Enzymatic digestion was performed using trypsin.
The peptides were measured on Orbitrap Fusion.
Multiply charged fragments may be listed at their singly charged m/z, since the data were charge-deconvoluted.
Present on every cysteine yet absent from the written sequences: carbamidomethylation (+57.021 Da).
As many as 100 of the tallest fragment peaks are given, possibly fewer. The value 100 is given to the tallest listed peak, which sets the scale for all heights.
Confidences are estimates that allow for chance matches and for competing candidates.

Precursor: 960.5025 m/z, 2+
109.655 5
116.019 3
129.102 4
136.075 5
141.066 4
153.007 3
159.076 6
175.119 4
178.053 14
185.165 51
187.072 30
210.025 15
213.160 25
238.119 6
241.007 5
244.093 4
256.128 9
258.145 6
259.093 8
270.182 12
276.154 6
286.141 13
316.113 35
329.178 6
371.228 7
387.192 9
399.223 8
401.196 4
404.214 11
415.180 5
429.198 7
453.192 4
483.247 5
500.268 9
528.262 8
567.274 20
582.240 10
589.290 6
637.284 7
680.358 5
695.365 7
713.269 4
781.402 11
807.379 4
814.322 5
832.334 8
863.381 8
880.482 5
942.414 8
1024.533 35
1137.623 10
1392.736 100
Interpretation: LVGEEPGTLGSVTLYQEK, probability 0.99
Theoretical neutral mass: 1918.9888 Da
Mass error: +0.9 ppm
Matched intensity: 76%
Order taken from the database: L1-V2, P6-T8, G10-S11, E17-K18
Fragment assignments: 1392.74 -> y13, 185.17 -> a2, 1024.53 -> y9, 316.11 -> internal-GEE, 187.07 -> internal-GE, 213.16 -> b2, 567.27 -> y4, 286.14 -> internal-VGE, 270.18 -> b3, 404.21 -> y3, 781.40 -> y6, 1137.62 -> y10, 256.13 -> internal-PGT, 500.27 -> a5, 387.19 -> y3-NH3, 399.22 -> b4, 259.09 -> internal-EE, 528.26 -> b5, 371.23 -> a4, 159.08 -> internal-GT, 258.15 -> y2-H2O, 276.15 -> y2, 238.12 -> internal-PGT-H2O, 136.08 -> imm. Y, 680.36 -> y5, 880.48 -> y7, 415.18 -> internal-VGEE, 141.07 -> internal-GT-H2O, 129.10 -> y1-H2O